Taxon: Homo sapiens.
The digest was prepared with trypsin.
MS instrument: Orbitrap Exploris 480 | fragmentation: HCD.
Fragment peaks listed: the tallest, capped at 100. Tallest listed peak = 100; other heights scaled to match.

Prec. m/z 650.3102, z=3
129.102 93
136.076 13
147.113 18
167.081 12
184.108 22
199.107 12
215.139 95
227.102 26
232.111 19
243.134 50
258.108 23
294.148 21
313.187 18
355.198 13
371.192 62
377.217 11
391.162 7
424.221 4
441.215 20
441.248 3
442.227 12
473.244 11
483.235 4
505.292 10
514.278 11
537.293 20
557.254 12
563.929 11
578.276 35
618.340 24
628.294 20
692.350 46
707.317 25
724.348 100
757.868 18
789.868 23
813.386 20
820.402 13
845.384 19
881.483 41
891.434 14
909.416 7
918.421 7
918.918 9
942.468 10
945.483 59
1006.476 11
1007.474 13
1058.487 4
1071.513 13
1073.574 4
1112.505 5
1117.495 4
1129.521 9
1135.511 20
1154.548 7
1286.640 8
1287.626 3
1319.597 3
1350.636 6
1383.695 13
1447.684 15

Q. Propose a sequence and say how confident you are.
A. LEQMPSKEDAIEHFM[+15.9949]K
Conf.: 0.99

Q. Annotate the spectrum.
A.
y1-18: 129.102
y1: 147.113
a2: 215.139
b2: 243.134
internal EQ: 258.108
y2: 294.148
internal PSK: 313.187
b3: 371.192
y3-64: 377.217
y3: 441.215
internal PSKE: 442.227
y4-64: 514.278
internal PSKED: 557.254
y4: 578.276
internal PSKEDA: 628.294
y12-64^2: 692.350
y5: 707.317
y12^2: 724.348
y13-64^2: 757.868
y13^2: 789.868
y6: 820.402
y14-17^2: 845.384
y7: 891.434
y15-18^2: 909.416
y15^2: 918.421
y15^2 iso1: 918.918
y8-64: 942.468
b9: 1058.487
y9-64: 1071.513
y9-18: 1117.495
b10: 1129.521
y9: 1135.511
y11-64: 1286.640
y11: 1350.636
y12-64: 1383.695
y12: 1447.684

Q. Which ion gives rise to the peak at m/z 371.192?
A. The peak at m/z 371.192 is assigned to b3, which represents the first 3 residues (LEQ), charge 1+.

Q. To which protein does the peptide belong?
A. Poly [ADP-ribose] polymerase 1 (PARP1, P09874), residues 601 to 616.

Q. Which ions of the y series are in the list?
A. y1, y2, y3, y4, y5, y6, y7, y9, y11, y12, y13 and y15.

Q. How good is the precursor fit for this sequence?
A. The error is +0.9 ppm relative to the theoretical m/z of 650.3096.